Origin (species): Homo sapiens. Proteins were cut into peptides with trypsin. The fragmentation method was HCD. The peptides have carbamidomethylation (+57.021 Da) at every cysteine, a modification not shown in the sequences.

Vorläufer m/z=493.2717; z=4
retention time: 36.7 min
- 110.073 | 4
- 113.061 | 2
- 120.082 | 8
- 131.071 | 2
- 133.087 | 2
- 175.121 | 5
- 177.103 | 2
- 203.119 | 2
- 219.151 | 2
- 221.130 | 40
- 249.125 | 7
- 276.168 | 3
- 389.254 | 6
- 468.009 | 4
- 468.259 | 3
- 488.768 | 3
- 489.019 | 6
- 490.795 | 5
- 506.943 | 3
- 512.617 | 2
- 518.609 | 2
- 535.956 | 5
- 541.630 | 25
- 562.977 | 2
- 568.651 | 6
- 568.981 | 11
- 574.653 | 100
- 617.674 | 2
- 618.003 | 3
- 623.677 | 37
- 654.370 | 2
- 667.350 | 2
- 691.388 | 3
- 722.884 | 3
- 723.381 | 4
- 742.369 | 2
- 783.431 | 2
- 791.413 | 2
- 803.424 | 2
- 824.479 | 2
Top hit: TFVSHFRDRAVAGHLTR
Confidence in the match: very strong, 99%
Modified residues: none
Chemical formula: C87H136N30O23
Calculated monoisotopic mass: 1969.0395 Da
Precursor mass error: +9.2 ppm
Residues the ladder does not order: H5-D8, A10-V11, A12-G13
Assignments: y1 = 175.121, y2 = 276.168, y3 = 389.254, y6 = 654.370, y8 = 824.479, y9^2 = 490.795, y13^3 = 512.617, y14^3 = 541.630, y15^3 = 574.653, y16^3 = 623.677, y16^4 = 468.009, b2 = 249.125, b13^2 = 722.884, b14^2 = 791.413, y12-NH3^2 = 691.388, y14-NH3^2 = 803.424, a2 = 221.130, p-H2O^4 = 488.768, p-NH3^4 = 489.019, H immonium = 110.073, F immonium = 120.082, y16^4 iso1 = 468.259, b13^2 iso1 = 723.381